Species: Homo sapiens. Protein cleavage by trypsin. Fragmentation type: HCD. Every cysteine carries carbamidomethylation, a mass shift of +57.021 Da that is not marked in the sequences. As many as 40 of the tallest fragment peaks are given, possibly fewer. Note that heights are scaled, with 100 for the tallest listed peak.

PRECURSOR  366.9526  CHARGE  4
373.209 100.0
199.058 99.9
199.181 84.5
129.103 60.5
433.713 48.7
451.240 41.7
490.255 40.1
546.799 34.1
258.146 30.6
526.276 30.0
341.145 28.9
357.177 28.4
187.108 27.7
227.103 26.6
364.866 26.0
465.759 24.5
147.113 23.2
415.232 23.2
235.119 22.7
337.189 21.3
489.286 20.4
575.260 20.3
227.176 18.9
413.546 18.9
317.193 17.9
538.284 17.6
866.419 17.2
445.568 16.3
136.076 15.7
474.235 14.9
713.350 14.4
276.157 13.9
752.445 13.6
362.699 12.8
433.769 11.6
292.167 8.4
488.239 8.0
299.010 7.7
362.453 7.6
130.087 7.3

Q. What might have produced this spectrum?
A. LIYKPHPQDPEK - secure

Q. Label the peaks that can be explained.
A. 373.209 -> y(3); 199.181 -> a(2); 129.103 -> y(1)-H2O; 451.240 -> y(11) 3+; 546.799 -> b(9) 2+; 258.146 -> y(2)-H2O; 526.276 -> internal YKPH; 341.145 -> internal PQD; 357.177 -> y(6) 2+; 187.108 -> y(3) 2+; 227.103 -> internal PE; 364.866 -> b(9) 3+; 147.113 -> y(1); 235.119 -> internal PH; 489.286 -> b(8) 2+; 575.260 -> internal PHPQD; 227.176 -> b(2); 413.546 -> y(10) 3+; 538.284 -> y(9) 2+; 136.076 -> imm Y; 474.235 -> y(8) 2+; 713.350 -> y(6); 276.157 -> y(2); 752.445 -> b(6); 362.699 -> p-NH3 4+; 292.167 -> internal YK; 488.239 -> y(4); 362.453 -> p-H2O 4+; 130.087 -> y(1)-NH3

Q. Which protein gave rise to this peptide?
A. PRELI domain containing protein 3B (PRELID3B, Q9Y3B1), residues 110 to 121.

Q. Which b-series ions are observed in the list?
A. b2, b6, b8 and b9.